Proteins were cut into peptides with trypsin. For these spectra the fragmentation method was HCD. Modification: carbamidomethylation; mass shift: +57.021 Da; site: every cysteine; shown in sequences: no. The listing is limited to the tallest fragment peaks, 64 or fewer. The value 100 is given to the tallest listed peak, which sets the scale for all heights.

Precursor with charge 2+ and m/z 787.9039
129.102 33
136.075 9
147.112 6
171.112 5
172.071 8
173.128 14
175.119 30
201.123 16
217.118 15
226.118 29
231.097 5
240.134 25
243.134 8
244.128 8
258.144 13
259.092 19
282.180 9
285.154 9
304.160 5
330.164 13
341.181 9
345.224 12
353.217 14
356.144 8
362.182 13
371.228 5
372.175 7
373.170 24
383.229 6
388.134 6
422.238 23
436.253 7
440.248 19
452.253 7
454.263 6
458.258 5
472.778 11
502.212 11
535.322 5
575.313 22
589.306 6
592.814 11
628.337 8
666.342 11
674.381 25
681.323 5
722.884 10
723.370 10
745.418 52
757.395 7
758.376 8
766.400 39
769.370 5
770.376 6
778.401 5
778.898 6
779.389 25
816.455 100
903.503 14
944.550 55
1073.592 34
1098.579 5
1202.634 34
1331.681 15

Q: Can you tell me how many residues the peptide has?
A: It has 14 residues.

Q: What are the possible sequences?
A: {"(+43.01)-SLEEEKAAVTEAVR": 0.99}

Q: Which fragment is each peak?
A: [(175.12, "y1"), (345.22, "y3"), (575.31, "y5"), (674.38, "y6"), (745.42, "y7"), (816.46, "y8"), (944.55, "y9"), (472.78, "y9++"), (1073.59, "y10"), (1202.63, "y11"), (1331.68, "y12"), (666.34, "y12++"), (722.88, "y13++"), (244.13, "b2"), (373.17, "b3"), (502.21, "b4"), (592.81, "y11-H2O++"), (226.12, "b2-H2O"), (778.90, "parent-H2O++"), (779.39, "parent-NH3++"), (171.11, "internal-AV"), (173.13, "internal-VT-CO"), (201.12, "internal-VT"), (231.10, "internal-TE"), (240.13, "internal-EK-H2O"), (243.13, "internal-LE"), (258.14, "internal-EK"), (259.09, "internal-EE"), (330.16, "internal-VTE"), (372.18, "internal-LEE"), (388.13, "internal-EEE")]

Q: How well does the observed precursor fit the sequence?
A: The deviation from the calculated m/z of 787.9047 is -1.0 ppm.